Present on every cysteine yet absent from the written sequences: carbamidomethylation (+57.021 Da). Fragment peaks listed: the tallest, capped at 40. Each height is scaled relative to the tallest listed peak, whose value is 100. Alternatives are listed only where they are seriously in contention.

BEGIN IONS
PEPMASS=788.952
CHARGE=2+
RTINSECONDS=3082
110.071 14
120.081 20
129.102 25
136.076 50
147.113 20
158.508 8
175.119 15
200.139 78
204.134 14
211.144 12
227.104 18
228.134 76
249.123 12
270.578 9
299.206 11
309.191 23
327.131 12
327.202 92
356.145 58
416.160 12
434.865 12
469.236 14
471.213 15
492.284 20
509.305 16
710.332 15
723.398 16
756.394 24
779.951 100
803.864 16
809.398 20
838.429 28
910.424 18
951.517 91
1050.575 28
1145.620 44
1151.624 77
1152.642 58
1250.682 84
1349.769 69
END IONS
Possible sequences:
1. QVVVTVLDYDKIGK: 50%
2. QVVVTVLDYDKLGK: 50%
Neutral mass: 1575.889 Da
What each peak is for the first candidate: 129.102 y1-18, 136.076 immonium Y, 147.113 y1, 200.139 a2, 204.134 y2, 228.134 b2, 299.206 a3, 309.191 b3-18, 327.202 b3, 509.305 b5-18, 723.398 y6, 779.951 precursor-18(2+), 838.429 y7, 951.517 y8, 1050.575 y9, 1151.624 y10, 1250.682 y11, 1349.769 y12

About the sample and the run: Sample: Homo sapiens. Fragmentation | HCD.